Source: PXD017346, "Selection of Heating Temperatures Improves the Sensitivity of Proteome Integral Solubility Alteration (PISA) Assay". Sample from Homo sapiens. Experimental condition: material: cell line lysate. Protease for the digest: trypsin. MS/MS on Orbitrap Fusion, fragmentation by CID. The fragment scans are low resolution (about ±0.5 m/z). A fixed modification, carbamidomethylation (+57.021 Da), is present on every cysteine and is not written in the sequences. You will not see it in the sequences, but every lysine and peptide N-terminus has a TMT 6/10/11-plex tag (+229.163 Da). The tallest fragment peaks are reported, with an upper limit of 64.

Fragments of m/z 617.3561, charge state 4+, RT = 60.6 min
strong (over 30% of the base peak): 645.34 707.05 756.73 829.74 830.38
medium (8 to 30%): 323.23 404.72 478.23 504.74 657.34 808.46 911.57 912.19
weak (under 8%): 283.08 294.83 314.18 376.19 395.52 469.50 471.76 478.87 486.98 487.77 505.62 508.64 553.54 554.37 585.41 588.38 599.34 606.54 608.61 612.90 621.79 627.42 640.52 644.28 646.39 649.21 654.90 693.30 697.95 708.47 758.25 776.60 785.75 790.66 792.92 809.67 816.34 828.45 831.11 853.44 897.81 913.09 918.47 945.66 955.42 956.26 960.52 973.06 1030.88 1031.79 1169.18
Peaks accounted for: 376.19 y1 +K; 588.38 y3 +T(-h2o)E; 294.83 y3²⁺; 645.34 y4 +G; 323.23 y4²⁺; 808.46 y5 +Y; 404.72 y5²⁺; 955.42 y6 +F; 478.23 y6²⁺; 621.79 b9²⁺; 657.34 b10²⁺ +A; 707.05 b11²⁺ +V; 756.73 b12²⁺ +V; 830.38 b13²⁺ +F; 911.57 b14²⁺ +Y; 627.42 y4-H2O; 646.39 y4 iso1
Assignment: IISSDRDLLAVVFYGT(-h2o)EK
Est. probability: 60%
Runners-up: IISSDRDLLAVVFYGTE(-h2o)K, 30%
Localization is not certain.
Protein's organism: Homo sapiens
Precursor neutral mass: 2465.395 Da